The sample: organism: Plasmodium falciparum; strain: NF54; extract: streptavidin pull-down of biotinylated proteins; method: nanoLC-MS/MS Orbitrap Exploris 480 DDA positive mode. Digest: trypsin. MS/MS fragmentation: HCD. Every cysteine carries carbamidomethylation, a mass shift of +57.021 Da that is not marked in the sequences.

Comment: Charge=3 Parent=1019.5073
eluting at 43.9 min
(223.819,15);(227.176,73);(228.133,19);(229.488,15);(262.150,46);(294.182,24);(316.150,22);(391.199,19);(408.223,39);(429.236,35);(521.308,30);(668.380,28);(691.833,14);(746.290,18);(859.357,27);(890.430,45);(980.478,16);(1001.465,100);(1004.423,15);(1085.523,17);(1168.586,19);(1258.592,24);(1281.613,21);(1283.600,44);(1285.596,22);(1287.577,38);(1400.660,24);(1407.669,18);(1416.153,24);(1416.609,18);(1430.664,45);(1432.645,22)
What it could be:
1) LLSDIYSNEDHLLLFSNNANDFLNFK, very likely
Error: +2.4 ppm
Share of listed intensity explained: 48%
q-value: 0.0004
Order not fixed by the main ion series: S3-D4, I5-H11, S16-D21, F25-K26
Peaks accounted for: 227.18 -> b2, 228.13 -> int LN, 294.18 -> y2, 316.15 -> int LSD, 391.20 -> y3-NH3, 408.22 -> y3, 429.24 -> b4, 521.31 -> y4, 668.38 -> y5, 691.83 -> b12-H2O^2, 1283.60 -> y11, 1287.58 -> b11, 1400.66 -> b12, 1430.66 -> y12